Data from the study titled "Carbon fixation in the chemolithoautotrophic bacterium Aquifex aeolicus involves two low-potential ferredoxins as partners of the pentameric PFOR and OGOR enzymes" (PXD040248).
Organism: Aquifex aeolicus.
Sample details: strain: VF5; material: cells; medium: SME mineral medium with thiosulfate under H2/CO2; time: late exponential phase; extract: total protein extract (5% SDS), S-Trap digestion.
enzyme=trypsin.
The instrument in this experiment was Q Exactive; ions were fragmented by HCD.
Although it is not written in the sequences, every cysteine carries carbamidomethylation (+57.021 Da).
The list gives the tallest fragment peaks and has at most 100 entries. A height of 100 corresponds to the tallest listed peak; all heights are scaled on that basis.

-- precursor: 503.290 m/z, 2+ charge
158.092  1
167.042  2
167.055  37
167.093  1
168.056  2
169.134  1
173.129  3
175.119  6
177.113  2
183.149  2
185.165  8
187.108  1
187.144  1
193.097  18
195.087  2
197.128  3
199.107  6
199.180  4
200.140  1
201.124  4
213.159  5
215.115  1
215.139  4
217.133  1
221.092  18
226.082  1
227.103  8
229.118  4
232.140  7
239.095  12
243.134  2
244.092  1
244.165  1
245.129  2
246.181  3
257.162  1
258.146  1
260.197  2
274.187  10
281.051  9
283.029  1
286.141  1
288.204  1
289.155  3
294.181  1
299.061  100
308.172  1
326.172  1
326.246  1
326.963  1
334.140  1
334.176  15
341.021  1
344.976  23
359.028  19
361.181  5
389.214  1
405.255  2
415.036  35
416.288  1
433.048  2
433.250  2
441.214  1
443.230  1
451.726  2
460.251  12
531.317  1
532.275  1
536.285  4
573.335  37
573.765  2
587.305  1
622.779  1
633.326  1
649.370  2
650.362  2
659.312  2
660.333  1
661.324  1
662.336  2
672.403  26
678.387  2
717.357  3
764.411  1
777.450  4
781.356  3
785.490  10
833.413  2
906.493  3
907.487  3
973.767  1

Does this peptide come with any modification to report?
None.

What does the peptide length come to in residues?
9 residues.

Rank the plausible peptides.
GYLVLVEGR, 0.99

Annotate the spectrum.
158.092 (y1-NH3) | 175.119 (y1) | 193.097 (a2) | 215.115 (y2-NH3) | 221.092 (b2) | 232.140 (y2) | 286.141 (internal-VEG) | 326.246 (internal-LVL) | 334.176 (b3) | 361.181 (y3) | 460.251 (y4) | 573.335 (y5) | 672.403 (y6) | 785.490 (y7)

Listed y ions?
y1, y2, y3, y4, y5, y6 and y7.